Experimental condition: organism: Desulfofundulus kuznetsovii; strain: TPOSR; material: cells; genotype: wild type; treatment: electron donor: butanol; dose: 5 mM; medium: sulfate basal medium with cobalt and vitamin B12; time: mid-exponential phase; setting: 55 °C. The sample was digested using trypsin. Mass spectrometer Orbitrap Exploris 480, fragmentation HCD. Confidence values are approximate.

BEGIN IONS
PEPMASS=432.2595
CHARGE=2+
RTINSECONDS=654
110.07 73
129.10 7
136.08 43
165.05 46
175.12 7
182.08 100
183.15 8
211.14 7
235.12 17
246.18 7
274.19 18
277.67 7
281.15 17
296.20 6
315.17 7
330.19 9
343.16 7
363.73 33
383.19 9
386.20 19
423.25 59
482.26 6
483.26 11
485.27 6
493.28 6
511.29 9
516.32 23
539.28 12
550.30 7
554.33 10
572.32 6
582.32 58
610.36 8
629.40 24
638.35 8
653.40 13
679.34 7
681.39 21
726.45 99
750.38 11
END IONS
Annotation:
ion	m/z
H immonium	110.07
y1	175.12
internal-PL-CO	183.15
internal-PL	211.14
b2	235.12
y2	274.19
b3-H2O	330.19
y6++	363.73
y3-NH3	386.20
p-H2O++	423.25
y4	516.32
b5-H2O	572.32
y5	629.40
y6	726.45
Interpretation: HPLLEVR (prob. 98%)
Modified residues: none
Formula: C39H66N12O10
Monoisotopic mass: 862.5025 Da
Explained intensity: 47%
Stretches of unproven order: L4-E5